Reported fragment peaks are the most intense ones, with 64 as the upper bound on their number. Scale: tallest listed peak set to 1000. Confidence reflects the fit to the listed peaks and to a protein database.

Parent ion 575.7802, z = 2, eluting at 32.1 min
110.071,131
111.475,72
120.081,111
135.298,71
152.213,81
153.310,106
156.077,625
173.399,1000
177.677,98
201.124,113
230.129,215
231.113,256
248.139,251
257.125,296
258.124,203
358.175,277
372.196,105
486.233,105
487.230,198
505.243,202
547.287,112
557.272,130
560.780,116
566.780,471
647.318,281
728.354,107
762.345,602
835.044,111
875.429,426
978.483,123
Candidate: QFIDAAFTTH (99%)
Modifications: none
Formula: C53H75N13O16
Calculated mass: 1149.5455 Da
Precursor error: +0.3 ppm
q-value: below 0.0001
Specificity: one end was not made by the enzyme
Fragment assignments: 156.077 [y1] | 257.125 [y2] | 358.175 [y3] | 505.243 [y4] | 647.318 [y6] | 762.345 [y7] | 875.429 [y8] | 487.230 [y4-H2O] | 258.124 [b2-H2O] | 372.196 [b3-NH3] | 486.233 [b4-H2O] | 557.272 [b5-H2O] | 248.139 [a2] | 566.780 [precursor-H2O(2+)] | 110.071 [immonium H] | 120.081 [immonium F]

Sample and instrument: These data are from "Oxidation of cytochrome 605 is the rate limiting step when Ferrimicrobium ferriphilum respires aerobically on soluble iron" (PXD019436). The origin of the sample is Ferrimicrobium acidiphilum DSM 19497. Recorded for this sample: run type: fraction series; strain: DSM 19497; material: cells; fraction: basic reverse phase fraction 09. Protease: trypsin. Instrument: Orbitrap Fusion; fragmentation: HCD.